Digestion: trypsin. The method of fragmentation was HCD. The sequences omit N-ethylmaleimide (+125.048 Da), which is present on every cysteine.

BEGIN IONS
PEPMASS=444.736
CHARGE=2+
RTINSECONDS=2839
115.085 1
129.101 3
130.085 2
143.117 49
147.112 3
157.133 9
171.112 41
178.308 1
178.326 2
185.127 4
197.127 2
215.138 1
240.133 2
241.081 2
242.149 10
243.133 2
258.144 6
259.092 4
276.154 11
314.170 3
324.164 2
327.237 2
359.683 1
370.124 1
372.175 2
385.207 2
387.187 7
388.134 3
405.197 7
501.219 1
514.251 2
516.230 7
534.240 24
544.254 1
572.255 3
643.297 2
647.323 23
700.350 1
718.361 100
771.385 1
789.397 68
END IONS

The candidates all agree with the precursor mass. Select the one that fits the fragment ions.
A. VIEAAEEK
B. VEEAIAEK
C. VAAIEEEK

Answer: C

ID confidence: confident
Explained peaks: y1-H2O+ = 129.101, y1-NH3+ = 130.085, a2+ = 143.117, y1+ = 147.112, internal-AI-CO = 157.133, b2+ = 171.112, internal-AI = 185.127, internal-IE-CO = 215.138, internal-EE-H2O = 241.081, b3+ = 242.149, internal-IE = 243.133, y2-H2O+ = 258.144, internal-EE = 259.092, y2+ = 276.154, internal-AIE = 314.170, y5++ = 324.164, y6++ = 359.683, internal-EEE-H2O = 370.124, internal-IEE = 372.175, internal-AAIE = 385.207, y3-H2O+ = 387.187, internal-EEE = 388.134, y3+ = 405.197, internal-IEEE = 501.219, y4-H2O+ = 516.230, y4+ = 534.240, y5+ = 647.323, y6-H2O+ = 700.350, y6+ = 718.361, y7-H2O+ = 771.385, y7+ = 789.397